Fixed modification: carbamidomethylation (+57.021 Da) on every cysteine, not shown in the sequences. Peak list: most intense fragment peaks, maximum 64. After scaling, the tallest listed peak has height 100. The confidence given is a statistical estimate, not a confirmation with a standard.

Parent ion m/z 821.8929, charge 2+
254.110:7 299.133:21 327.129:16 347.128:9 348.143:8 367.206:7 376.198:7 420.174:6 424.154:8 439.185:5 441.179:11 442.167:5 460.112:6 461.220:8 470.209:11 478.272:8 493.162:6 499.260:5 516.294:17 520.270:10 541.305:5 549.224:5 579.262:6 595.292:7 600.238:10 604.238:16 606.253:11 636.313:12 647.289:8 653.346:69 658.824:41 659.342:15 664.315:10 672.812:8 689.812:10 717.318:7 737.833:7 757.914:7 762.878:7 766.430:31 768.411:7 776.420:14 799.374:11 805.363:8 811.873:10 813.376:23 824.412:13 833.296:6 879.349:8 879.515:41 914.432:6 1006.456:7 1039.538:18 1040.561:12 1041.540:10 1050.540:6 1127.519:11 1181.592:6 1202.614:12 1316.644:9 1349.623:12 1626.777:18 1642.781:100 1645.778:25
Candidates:
1. YYNYCLIHNVQR (0.99)
PTMs: only the fixed ones
Molecular formula: C74H107N21O20S
Theoretical neutral mass: 1641.7722 Da
Precursor error: -0.6 ppm
Bond coverage: 7 of 11
From protein: Peptidyl-prolyl cis-trans isomerase-like 4 (Ppil4, Q9CXG3)
Peaks accounted for: a2 = 299.133, b2 = 327.129, b3-NH3 = 424.154, b3 = 441.179, y4-NH3 = 499.260, y4 = 516.294, y8 2+ = 520.270, b4 = 604.238, y5-NH3 = 636.313, y5 = 653.346, y10 2+ = 658.824, y6 = 766.430, precursor-NH3 2+ = 813.376, y7 = 879.515, y8 = 1039.538, b8 = 1127.519, y9 = 1202.614, y10 = 1316.644, precursor = 1642.781

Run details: The sample was sourced from Mus musculus. The sample: material: sperm from caudal epididymis; time: 8 weeks old; multiplexed genotypes: Tmem232 knockout and wild type. Peptides were produced with trypsin as the protease. Instrument for these spectra: timsTOF Pro. Charge deconvolution was applied to those fragments whose charge was readable.